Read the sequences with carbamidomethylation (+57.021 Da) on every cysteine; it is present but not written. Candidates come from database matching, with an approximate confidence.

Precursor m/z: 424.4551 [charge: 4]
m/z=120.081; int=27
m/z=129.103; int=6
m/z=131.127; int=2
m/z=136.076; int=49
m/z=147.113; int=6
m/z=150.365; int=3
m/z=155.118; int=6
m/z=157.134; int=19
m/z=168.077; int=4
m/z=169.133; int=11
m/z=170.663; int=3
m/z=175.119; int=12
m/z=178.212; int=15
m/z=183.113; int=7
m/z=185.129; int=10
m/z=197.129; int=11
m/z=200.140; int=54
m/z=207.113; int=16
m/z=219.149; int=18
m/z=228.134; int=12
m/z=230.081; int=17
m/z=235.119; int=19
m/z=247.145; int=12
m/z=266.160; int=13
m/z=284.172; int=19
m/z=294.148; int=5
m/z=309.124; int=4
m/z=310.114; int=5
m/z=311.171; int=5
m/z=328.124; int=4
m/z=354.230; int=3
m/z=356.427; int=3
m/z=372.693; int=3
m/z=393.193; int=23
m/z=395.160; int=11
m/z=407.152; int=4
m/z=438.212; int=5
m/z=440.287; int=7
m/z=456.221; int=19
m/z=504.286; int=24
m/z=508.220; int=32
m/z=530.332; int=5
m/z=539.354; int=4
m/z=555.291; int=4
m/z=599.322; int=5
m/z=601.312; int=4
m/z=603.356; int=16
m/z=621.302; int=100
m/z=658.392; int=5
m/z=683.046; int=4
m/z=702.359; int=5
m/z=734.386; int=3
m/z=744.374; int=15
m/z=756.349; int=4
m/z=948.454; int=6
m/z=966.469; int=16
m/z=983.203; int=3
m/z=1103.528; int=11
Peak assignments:
147.113: y1
284.172: y2
456.221: y4
555.291: y5
702.359: y6
966.469: y8
1103.528: y9
185.129: b2
129.103: y1-18
266.160: y2-18
438.212: y4-18
948.454: y8-18
157.134: a2
310.114: internal-GDH
120.081: F immonium
136.076: Y immonium
Likeliest peptide: LAYM[Oxidation]PHTYFVGDHK
Estimated confidence: 0.99
Formula: C79H111N19O21S | Calculated mass: 1693.7923 Da | Share of listed intensity explained: 30% | Backbone bonds with an ion: 8 of 13 | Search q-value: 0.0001 | From protein: protein O-GlcNAc transferase (LOC113498372, A0A7E5W1N0) | Organism: Trichoplusia ni | Precursor neutral mass: 1693.791 Da | Order not shown by the fragments: L1-A2, Y3-P5, T7-Y8, G11-D12

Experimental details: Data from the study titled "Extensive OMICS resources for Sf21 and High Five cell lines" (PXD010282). The study's record names Spodoptera frugiperda and Trichoplusia ni. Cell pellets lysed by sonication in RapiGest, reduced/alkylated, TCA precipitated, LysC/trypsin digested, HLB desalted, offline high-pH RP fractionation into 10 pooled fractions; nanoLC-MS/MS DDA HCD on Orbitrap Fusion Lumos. Sample details: strain: High Five; material: cells; extract: tryptic peptides, high pH reversed-phase prefractionated; method: MaxQuant Andromeda peak list, HCD FTMS. Proteins were cut into peptides with trypsin. Note that fragments of known charge are reported as if singly charged.